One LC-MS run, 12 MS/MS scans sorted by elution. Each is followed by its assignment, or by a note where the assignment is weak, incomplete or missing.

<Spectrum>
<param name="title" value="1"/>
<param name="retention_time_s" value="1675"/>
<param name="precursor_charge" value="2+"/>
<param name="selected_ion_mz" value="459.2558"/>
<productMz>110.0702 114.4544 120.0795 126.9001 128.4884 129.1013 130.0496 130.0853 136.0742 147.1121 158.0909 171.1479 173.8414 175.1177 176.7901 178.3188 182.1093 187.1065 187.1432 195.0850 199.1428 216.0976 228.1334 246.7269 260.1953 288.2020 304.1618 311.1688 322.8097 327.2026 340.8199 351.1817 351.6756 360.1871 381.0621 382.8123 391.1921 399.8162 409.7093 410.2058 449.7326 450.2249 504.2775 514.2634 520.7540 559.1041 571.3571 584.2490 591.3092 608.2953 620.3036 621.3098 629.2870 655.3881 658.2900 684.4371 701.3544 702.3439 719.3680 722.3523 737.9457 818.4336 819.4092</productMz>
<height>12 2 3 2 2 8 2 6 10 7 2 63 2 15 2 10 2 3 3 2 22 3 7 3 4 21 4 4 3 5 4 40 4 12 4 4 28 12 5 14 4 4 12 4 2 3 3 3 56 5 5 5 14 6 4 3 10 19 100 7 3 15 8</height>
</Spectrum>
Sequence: VVQSISER (99%)
Explained intensity: 64%
What each peak is: [(175.1177, "y1"), (304.1618, "y2"), (391.1921, "y3"), (504.2775, "y4"), (591.3092, "y5"), (719.3680, "y6"), (360.1871, "y6++"), (818.4336, "y7"), (199.1428, "b2"), (327.2026, "b3"), (158.0909, "y1-NH3"), (701.3544, "y6-H2O"), (702.3439, "y6-NH3"), (351.1817, "y6-H2O++"), (351.6756, "y6-NH3++"), (171.1479, "a2"), (216.0976, "int. QS"), (228.1334, "int. VQ")]

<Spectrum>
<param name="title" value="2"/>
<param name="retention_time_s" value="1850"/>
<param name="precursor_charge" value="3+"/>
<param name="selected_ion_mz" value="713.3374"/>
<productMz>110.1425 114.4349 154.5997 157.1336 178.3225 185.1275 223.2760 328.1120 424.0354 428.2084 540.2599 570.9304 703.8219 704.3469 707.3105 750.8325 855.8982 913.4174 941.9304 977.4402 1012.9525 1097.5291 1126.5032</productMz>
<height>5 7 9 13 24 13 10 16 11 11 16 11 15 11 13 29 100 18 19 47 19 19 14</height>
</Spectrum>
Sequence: IAAGDPISGTEPEEHDSERK (90%)
Explained intensity: 66%
What each peak is: [(1126.5032, "y9"), (707.3105, "y12++"), (750.8325, "y13++"), (855.8982, "y15++"), (913.4174, "y16++"), (941.9304, "y17++"), (977.4402, "y18++"), (1012.9525, "y19++"), (185.1275, "b2"), (428.2084, "b5"), (157.1336, "a2")]

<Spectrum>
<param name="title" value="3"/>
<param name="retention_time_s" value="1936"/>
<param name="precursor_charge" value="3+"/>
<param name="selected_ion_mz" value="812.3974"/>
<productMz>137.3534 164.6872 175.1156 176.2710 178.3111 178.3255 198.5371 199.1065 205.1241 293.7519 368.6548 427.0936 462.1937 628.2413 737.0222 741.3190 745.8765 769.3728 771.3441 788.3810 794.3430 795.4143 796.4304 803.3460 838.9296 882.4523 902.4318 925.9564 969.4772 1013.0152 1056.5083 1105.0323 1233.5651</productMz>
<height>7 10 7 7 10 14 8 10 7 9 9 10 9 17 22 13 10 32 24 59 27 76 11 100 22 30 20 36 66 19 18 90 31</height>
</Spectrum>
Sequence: EPPSSSSSSPPSRPTSAPAPINER (90%)
Explained intensity: 50%
What each peak is: [(175.1156, "y1"), (796.4304, "y7"), (795.4143, "y15++"), (838.9296, "y16++"), (882.4523, "y17++"), (925.9564, "y18++"), (969.4772, "y19++"), (1056.5083, "y21++"), (1105.0323, "y22++"), (737.0222, "y22+++"), (769.3728, "y23+++"), (199.1065, "a2")]

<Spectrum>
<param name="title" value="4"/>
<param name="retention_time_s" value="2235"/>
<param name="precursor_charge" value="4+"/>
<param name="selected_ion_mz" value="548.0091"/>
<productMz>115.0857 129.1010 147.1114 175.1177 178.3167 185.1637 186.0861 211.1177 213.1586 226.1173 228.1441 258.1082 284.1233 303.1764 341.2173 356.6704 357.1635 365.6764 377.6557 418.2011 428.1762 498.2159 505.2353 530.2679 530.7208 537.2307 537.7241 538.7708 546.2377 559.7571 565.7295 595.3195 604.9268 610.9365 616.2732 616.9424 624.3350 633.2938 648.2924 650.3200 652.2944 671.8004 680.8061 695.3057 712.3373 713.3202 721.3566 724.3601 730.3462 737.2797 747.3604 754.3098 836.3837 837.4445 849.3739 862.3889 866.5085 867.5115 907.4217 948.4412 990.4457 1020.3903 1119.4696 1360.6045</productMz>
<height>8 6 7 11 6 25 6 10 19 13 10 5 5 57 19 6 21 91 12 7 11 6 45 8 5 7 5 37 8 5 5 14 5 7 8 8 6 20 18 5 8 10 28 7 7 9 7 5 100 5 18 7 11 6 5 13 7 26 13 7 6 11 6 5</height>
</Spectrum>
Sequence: VLQPGEVDQQGQGVPQSDQR with an aluminium ion in place of three protons (+23.958 Da); the site is not settled (90%)
What each peak is: [(175.1177, "y1"), (303.1764, "y2"), (418.2011, "y3"), (505.2353, "y4"), (633.2938, "y5"), (730.3462, "y6"), (365.6764, "y6++"), (213.1586, "b2"), (341.2173, "b3"), (648.2924, "b6"), (747.3604, "b7"), (862.3889, "b8"), (990.4457, "b9"), (1360.6045, "b13"), (616.2732, "y5-NH3"), (712.3373, "y6-H2O"), (713.3202, "y6-NH3"), (356.6704, "y6-H2O++"), (357.1635, "y6-NH3++"), (185.1637, "a2"), (186.0861, "int. QG"), (226.1173, "int. QP"), (428.1762, "int. PQSD")]

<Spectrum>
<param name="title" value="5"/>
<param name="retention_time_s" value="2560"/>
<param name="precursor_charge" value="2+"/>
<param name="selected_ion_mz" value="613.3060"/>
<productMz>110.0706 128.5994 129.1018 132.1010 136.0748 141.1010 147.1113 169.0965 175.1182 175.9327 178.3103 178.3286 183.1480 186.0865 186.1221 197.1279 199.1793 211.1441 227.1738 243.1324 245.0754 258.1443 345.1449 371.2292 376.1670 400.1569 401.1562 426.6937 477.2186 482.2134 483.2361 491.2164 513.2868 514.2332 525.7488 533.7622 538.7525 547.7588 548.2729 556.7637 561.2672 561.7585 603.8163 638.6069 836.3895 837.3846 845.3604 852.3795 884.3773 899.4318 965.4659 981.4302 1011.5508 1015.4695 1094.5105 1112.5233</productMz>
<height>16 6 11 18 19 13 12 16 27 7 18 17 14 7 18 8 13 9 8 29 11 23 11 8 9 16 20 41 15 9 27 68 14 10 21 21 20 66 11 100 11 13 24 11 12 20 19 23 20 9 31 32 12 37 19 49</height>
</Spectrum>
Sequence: IPAVGHSSTDEL (99%)
Explained intensity: 45%
What each peak is: [(132.1010, "y1"), (376.1670, "y3"), (477.2186, "y4"), (845.3604, "y8"), (1015.4695, "y10"), (1112.5233, "y11"), (556.7637, "y11++"), (211.1441, "b2"), (965.4659, "b10"), (483.2361, "b10++"), (1094.5105, "b11"), (547.7588, "b11++"), (243.1324, "y2-H2O"), (538.7525, "b11-H2O++"), (183.1480, "a2"), (141.1010, "int. PA-CO"), (169.0965, "int. PA"), (245.0754, "int. DE"), (110.0706, "imm. H")]

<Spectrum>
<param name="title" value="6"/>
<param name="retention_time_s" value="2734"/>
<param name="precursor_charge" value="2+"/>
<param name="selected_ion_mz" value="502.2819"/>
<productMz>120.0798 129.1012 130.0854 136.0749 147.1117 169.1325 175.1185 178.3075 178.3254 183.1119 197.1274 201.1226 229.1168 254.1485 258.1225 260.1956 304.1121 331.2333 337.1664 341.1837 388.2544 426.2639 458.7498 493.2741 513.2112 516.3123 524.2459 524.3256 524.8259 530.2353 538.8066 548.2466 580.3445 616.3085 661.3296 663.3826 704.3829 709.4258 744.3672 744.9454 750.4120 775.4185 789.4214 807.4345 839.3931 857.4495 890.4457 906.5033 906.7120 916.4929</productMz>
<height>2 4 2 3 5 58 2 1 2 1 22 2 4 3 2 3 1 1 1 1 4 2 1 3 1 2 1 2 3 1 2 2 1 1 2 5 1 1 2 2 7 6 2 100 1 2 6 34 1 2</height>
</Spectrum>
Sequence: PVGSFQGALK (99%)
Explained intensity: 82%
What each peak is: [(147.1117, "y1"), (260.1956, "y2"), (331.2333, "y3"), (388.2544, "y4"), (516.3123, "y5"), (663.3826, "y6"), (750.4120, "y7"), (807.4345, "y8"), (906.5033, "y9"), (197.1274, "b2"), (254.1485, "b3"), (341.1837, "b4"), (616.3085, "b6"), (744.3672, "b8"), (857.4495, "b9"), (129.1012, "y1-H2O"), (130.0854, "y1-NH3"), (789.4214, "y8-H2O"), (169.1325, "a2"), (493.2741, "precursor-H2O++"), (120.0798, "imm. F")]

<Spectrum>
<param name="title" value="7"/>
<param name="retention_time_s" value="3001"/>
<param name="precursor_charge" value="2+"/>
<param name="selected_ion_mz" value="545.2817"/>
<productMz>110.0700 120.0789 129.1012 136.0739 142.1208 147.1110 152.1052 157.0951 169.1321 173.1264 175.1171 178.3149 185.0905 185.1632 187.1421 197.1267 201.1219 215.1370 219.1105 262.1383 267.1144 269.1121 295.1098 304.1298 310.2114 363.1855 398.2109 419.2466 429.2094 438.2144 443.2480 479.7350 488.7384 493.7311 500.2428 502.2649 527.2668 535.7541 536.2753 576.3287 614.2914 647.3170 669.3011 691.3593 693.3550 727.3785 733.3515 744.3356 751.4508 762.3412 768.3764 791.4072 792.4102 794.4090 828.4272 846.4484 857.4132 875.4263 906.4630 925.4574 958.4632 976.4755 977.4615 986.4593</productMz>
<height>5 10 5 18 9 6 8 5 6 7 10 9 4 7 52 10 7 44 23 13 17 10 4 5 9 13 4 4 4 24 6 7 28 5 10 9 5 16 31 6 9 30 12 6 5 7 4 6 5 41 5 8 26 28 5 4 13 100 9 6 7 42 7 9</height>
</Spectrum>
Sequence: LTLDFHTN(deam)K (99%)
Explained intensity: 61%
What each peak is: [(147.1110, "y1"), (262.1383, "y2"), (363.1855, "y3"), (500.2428, "y4"), (647.3170, "y5"), (762.3412, "y6"), (875.4263, "y7"), (438.2144, "y7++"), (976.4755, "y8"), (488.7384, "y8++"), (215.1370, "b2"), (443.2480, "b4"), (727.3785, "b6"), (828.4272, "b7"), (129.1012, "y1-H2O"), (744.3356, "y6-H2O"), (857.4132, "y7-H2O"), (429.2094, "y7-H2O++"), (958.4632, "y8-H2O"), (479.7350, "y8-H2O++"), (197.1267, "b2-H2O"), (310.2114, "b3-H2O"), (925.4574, "b8-H2O"), (187.1421, "a2"), (536.2753, "precursor-H2O++"), (110.0700, "imm. H"), (120.0789, "imm. F")]

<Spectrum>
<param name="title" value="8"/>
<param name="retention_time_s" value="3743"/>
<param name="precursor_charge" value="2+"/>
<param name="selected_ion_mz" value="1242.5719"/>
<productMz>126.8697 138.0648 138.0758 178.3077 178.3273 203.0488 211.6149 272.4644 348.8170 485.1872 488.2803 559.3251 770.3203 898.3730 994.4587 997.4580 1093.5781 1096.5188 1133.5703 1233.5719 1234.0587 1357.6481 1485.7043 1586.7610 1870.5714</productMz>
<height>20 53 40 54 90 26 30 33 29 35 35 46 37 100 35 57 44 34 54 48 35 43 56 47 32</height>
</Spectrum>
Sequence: APVDEEEQTQTYEEYLAAQAAK (90%)
Explained intensity: 40%
What each peak is: [(488.2803, "y5"), (559.3251, "y6"), (1357.6481, "y12"), (1485.7043, "y13"), (1586.7610, "y14"), (770.3203, "b7"), (898.3730, "b8"), (1233.5719, "precursor-H2O++"), (1234.0587, "precursor-NH3++")]

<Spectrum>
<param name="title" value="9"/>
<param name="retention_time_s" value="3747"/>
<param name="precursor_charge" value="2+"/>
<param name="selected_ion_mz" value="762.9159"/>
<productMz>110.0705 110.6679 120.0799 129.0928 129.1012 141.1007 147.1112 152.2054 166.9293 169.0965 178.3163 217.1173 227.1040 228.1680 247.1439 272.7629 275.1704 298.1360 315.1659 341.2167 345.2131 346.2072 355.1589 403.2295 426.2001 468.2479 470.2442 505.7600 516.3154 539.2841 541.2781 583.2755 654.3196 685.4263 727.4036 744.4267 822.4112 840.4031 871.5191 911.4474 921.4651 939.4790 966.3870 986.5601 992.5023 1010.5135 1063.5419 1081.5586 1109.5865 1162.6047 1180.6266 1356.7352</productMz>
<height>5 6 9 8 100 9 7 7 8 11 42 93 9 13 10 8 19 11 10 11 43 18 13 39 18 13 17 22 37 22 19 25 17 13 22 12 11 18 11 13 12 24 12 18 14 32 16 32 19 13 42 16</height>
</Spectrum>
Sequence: APEQLDSVVAAVKPT (99%)
Explained intensity: 56%
What each peak is: [(217.1173, "y2"), (345.2131, "y3"), (685.4263, "y7"), (871.5191, "y9"), (986.5601, "y10"), (1356.7352, "y13"), (727.4036, "y14++"), (169.0965, "b2"), (298.1360, "b3"), (426.2001, "b4"), (539.2841, "b5"), (654.3196, "b6"), (840.4031, "b8"), (939.4790, "b9"), (1010.5135, "b10"), (1081.5586, "b11"), (1180.6266, "b12"), (822.4112, "b8-H2O"), (921.4651, "b9-H2O"), (992.5023, "b10-H2O"), (1063.5419, "b11-H2O"), (1162.6047, "b12-H2O"), (141.1007, "a2"), (227.1040, "int. PE"), (341.2167, "int. VVAA"), (355.1589, "int. PEQ"), (468.2479, "int. PEQL"), (583.2755, "int. PEQLD")]

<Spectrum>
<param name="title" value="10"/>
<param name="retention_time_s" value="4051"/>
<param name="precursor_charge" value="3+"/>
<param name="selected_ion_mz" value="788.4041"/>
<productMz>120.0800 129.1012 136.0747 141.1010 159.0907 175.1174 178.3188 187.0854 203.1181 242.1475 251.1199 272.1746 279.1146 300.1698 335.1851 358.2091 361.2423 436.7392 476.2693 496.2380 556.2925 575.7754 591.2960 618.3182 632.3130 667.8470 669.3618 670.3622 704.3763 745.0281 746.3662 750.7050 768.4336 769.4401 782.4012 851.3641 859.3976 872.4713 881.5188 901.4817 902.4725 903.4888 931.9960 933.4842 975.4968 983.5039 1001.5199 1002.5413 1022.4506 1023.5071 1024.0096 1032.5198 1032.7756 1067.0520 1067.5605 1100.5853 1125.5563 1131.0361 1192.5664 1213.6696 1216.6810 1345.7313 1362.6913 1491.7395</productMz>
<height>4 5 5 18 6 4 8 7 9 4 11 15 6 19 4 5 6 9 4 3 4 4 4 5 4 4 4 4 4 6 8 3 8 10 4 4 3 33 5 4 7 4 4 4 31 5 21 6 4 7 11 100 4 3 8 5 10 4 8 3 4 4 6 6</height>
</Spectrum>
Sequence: LWNSQH(ox)RPDLVEPALDDTLK (60%) / LWNSQHRP(ox)DLVEPALDDTLK (5%)
What each peak is, assuming the first: [(361.2423, "y3"), (476.2693, "y4"), (591.2960, "y5"), (704.3763, "y6"), (872.4713, "y8"), (436.7392, "y8++"), (1001.5199, "y9"), (1100.5853, "y10"), (1213.6696, "y11"), (931.9960, "y16++"), (975.4968, "y17++"), (1032.5198, "y18++"), (1125.5563, "y19++"), (750.7050, "y19+++"), (300.1698, "b2"), (575.7754, "b9++"), (632.3130, "b10++"), (1362.6913, "b11"), (1491.7395, "b12"), (746.3662, "b12++"), (129.1012, "y1-H2O"), (983.5039, "y9-H2O"), (1023.5071, "y18-H2O++"), (1024.0096, "y18-NH3++"), (272.1746, "a2"), (782.4012, "precursor-H2O+++"), (159.0907, "imm. W")]

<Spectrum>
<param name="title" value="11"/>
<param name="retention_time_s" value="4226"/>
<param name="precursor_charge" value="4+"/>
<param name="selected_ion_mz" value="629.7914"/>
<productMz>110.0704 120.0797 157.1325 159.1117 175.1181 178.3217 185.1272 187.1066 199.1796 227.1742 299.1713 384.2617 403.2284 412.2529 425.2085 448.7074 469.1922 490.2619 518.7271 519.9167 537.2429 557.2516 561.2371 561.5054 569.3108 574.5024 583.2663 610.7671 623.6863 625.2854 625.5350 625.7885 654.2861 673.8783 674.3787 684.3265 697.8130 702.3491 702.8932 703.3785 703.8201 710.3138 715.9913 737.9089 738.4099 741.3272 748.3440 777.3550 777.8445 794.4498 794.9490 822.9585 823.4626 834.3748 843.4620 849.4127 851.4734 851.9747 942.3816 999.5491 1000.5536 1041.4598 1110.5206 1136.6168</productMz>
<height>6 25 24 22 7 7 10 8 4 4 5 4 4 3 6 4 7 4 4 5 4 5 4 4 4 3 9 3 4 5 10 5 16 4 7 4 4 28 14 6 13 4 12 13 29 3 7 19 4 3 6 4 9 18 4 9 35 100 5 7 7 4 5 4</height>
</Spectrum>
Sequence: SVSPHFGDDVHEVFNFET(-h2o)SVER (60%) / SVSPHFGDDVHEVFNFE(-h2o)TSVER (25%)
What each peak is, assuming the first: [(175.1181, "y1"), (403.2284, "y3"), (490.2619, "y4"), (849.4127, "y7"), (425.2085, "y7++"), (1110.5206, "y9"), (715.9913, "y18+++"), (748.3440, "y19+++"), (561.5054, "y19++++"), (583.2663, "y20++++"), (187.1066, "b2"), (1041.4598, "b10"), (654.2861, "b12++"), (703.8201, "b13++"), (777.3550, "b14++"), (834.3748, "b15++"), (684.3265, "y6-H2O"), (159.1117, "a2"), (625.2854, "precursor-H2O++++"), (625.5350, "precursor-NH3++++"), (110.0704, "imm. H"), (120.0797, "imm. F"), (625.7885, "precursor-NH3++++ M+1")]

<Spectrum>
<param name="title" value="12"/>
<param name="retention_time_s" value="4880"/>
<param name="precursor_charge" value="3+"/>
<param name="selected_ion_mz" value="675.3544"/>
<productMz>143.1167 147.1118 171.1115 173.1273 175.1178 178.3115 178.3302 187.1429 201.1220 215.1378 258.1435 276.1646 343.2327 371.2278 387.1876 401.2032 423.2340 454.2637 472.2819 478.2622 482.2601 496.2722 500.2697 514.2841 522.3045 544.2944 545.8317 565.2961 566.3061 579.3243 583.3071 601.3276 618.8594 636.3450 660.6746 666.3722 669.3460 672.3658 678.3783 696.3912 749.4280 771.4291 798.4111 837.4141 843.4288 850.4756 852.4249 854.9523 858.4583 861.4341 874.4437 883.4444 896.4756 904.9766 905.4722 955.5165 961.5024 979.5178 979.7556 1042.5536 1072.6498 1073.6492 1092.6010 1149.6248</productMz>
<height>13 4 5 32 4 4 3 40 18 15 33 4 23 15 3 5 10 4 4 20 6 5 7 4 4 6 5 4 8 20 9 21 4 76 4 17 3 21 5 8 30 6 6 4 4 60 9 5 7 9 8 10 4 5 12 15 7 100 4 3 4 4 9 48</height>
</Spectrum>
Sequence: TLTLDLTSLSPSVAGPNSVK, carrying an aluminium ion in place of three protons (+23.958 Da) at an undetermined site (90%)
What each peak is: [(147.1118, "y1"), (601.3276, "y6"), (672.3658, "y7"), (771.4291, "y8"), (858.4583, "y9"), (955.5165, "y10"), (478.2622, "y10++"), (1042.5536, "y11"), (798.4111, "y16++"), (854.9523, "y17++"), (905.4722, "y18++"), (215.1378, "b2"), (187.1429, "a2"), (669.3460, "precursor-H2O+++"), (258.1435, "int. SVA")]

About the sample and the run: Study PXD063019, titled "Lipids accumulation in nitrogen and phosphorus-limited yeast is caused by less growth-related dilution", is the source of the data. Species listed for the study: Yarrowia lipolytica and Rhodotorula toruloides. Sample details: strain: IFO0880; material: cells; method: label-free data-dependent acquisition, Orbitrap Fusion Lumos. The peptides come from proteins digested with trypsin. Fragmented by HCD.